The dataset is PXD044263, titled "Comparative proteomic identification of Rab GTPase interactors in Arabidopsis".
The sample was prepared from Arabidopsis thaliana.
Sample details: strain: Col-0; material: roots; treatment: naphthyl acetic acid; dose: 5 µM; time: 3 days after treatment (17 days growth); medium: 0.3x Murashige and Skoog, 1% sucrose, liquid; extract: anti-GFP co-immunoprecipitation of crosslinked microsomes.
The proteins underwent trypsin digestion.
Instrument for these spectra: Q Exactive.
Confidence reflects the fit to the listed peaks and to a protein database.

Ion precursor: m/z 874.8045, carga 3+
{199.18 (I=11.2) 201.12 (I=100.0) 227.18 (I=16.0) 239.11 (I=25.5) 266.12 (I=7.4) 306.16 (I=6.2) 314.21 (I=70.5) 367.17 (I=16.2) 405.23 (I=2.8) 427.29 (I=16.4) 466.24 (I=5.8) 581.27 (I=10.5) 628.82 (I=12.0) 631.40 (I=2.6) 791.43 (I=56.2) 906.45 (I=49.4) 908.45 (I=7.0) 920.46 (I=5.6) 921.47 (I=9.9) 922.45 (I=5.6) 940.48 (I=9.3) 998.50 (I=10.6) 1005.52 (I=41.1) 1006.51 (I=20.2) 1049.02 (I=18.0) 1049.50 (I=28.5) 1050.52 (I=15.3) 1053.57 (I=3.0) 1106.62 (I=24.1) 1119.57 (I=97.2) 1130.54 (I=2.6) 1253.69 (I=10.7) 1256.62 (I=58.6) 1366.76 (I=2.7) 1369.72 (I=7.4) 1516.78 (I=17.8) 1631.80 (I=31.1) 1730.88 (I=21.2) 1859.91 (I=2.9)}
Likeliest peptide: TVLLVTHQVDFLHNVDC(cam)ILVMR, probability 99%
Molecular formula: C117H192N32O32S2; Precursor mass error: +3.6 ppm; Precursor neutral mass: 2621.392 Da; Residues the ladder does not order: T1-V2, H7-Q8, M21-R22
Identified fragments: b2 at 201.12, y9 at 1119.57, b3 at 314.21, y10 at 1256.62, y6 at 791.43, y7 at 906.45, y8 at 1005.52, y13 at 1631.80, int(TH) at 239.11, b10 at 1106.62, y14 at 1730.88, y17²⁺ at 1049.02, y12 at 1516.78, b4 at 427.29, int(THQ) at 367.17, int(LL) at 227.18, y10²⁺ at 628.82, int(LL-CO) at 199.18, b11 at 1253.69, y16²⁺ at 998.50, int(HQ) at 266.12, y11 at 1369.72, y2 at 306.16, int(VTHQ) at 466.24, y3 at 405.23, b12 at 1366.76, y5 at 631.40